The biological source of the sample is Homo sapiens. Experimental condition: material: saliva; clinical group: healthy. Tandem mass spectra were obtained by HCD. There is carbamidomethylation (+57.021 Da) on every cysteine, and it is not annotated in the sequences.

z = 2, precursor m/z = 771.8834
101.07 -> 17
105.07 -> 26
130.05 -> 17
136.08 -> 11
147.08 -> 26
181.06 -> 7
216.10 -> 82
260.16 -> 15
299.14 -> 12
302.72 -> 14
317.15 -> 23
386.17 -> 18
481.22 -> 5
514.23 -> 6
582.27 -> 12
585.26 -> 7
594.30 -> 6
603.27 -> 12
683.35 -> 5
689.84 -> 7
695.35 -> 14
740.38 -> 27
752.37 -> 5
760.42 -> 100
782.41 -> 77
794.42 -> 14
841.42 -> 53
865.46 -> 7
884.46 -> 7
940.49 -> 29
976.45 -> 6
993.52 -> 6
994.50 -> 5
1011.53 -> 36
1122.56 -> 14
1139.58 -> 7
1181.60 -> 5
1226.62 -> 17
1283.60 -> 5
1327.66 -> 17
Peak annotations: 216.10: b(2) | 841.42: y(8) | 1011.53: y(10) | 940.49: y(9) | 740.38: y(7) | 147.08: y(1) | 317.15: b(3) | 386.17: b(4)-H2O | 1327.66: y(13) | 101.07: imm(Q) | 1226.62: y(12) | 130.05: y(1)-NH3 | 260.16: y(2) | 1122.56: y(11)-NH3 | 299.14: b(3)-H2O | 603.27: b(6) | 689.84: b(14)-H2O 2+ | 585.26: b(6)-H2O | 1139.58: y(11) | 514.23: b(5)-H2O | 993.52: y(10)-H2O | 1283.60: b(13) | 994.50: y(10)-NH3 | 683.35: y(6)
Potential peptides: {"SQTSQAVTGGHTQIQ": "99%"}
Mods: none; Elemental formula: C62H103N21O25; Calculated monoisotopic mass: 1541.7434 Da; Share of listed intensity explained: 60%; Bond coverage: 10 of 14; Neutral mass: 1541.752 Da; Order not shown by the fragments: S1-Q2, G10-Q13